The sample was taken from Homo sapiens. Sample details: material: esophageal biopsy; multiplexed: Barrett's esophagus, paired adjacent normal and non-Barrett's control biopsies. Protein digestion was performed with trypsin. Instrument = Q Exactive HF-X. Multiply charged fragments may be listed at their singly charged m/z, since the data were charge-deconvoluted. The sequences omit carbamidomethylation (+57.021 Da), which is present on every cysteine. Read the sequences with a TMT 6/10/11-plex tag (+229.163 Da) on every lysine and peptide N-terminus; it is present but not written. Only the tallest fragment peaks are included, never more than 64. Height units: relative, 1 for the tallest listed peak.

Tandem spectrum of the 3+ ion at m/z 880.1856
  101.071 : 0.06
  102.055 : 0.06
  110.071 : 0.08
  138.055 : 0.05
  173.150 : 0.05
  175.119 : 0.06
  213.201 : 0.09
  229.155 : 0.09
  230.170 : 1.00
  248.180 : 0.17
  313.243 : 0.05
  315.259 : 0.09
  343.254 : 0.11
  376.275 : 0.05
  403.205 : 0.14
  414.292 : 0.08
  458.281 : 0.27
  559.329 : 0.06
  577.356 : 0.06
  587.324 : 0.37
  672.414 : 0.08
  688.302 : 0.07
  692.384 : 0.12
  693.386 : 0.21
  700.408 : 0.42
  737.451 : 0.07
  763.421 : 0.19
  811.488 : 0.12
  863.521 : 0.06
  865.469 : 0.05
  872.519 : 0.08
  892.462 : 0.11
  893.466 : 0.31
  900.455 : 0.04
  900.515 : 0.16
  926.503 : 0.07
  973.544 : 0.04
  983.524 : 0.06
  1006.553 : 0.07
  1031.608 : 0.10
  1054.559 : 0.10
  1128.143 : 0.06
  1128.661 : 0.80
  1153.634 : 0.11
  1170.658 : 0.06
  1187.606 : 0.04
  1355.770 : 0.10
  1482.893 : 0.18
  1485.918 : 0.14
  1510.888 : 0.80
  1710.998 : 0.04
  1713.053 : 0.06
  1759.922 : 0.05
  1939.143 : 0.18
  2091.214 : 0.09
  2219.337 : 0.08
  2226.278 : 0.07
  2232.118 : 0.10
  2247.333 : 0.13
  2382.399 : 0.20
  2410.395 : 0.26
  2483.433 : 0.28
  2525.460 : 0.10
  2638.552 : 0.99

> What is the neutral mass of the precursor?
First m/z − 1.00728, then × 3: 2637.535 Da.

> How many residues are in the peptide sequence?
Residues: 18.

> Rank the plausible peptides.
IDELPEGAVKPPANKYPI (99%)

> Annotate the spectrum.
ion	m/z
y2	229.16
y5	863.52
y7	1031.61
y8	1128.66
y9	1485.92
y12	1713.05
y14	1939.14
b1	343.25
b2	458.28
b3	587.32
b4	700.41
b6	926.50
b7	983.52
b8	1054.56
b9	1153.63
b10	1510.89
b15	2247.33
b16	2410.40
a1	315.26
a3	559.33
a4	672.41
a10	1482.89
a15	2219.34
a16	2382.40
parent	2638.55
int(PPANK)	737.45
int(PEGAVK)	811.49
int(PPANKY)	900.52
imm E	102.06
whole tag	230.17

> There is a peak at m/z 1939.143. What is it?
The peak at m/z 1939.143 comes from y14, that is, the last 14 residues (PEGAVKPPANKYPI), charge 1+.